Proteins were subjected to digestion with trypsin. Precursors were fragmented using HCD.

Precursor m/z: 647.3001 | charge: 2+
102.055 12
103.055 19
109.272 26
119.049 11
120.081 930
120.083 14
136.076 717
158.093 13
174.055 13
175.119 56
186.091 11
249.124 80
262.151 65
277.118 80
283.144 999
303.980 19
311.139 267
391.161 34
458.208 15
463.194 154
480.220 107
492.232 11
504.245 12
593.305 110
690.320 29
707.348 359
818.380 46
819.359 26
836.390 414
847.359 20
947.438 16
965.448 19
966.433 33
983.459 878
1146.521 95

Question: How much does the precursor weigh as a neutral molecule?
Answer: Result 1292.586 Da; calc: (m/z − 1.00728) × 2.

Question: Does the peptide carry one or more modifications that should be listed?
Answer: Yes. To report: dioxidation on W7.

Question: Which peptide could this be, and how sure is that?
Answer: {"FYFENLW[Dioxidation]SR": "fairly confident, 90%"}

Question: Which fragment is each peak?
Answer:
  102.055 immonium E
  120.081 immonium F
  136.076 immonium Y
  158.093 y1-NH3
  175.119 y1
  249.124 int(FE-CO)
  262.151 y2
  277.118 int(FE)
  283.144 a2
  311.139 b2
  391.161 int(FEN)
  458.208 b3
  463.194 y3-NH3
  480.220 y3
  492.232 y7++
  504.245 int(FENL)
  593.305 y4
  690.320 y5-NH3
  707.348 y5
  818.380 y6-H2O
  819.359 y6-NH3
  836.390 y6
  965.448 y7-H2O
  966.433 y7-NH3
  983.459 y7
  1146.521 y8

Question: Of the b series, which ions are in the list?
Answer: b2 and b3.

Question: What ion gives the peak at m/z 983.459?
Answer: m/z 983.459 corresponds to y7, i.e. the last 7 residues (FENLWSR), charge 1+.

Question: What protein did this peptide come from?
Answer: Calcium/calmodulin-dependent protein kinase type II subunit alpha (Camk2a, P11798), residues 397 to 405.

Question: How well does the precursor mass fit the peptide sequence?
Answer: We calculate m/z 647.2986, so the error is +2.4 ppm.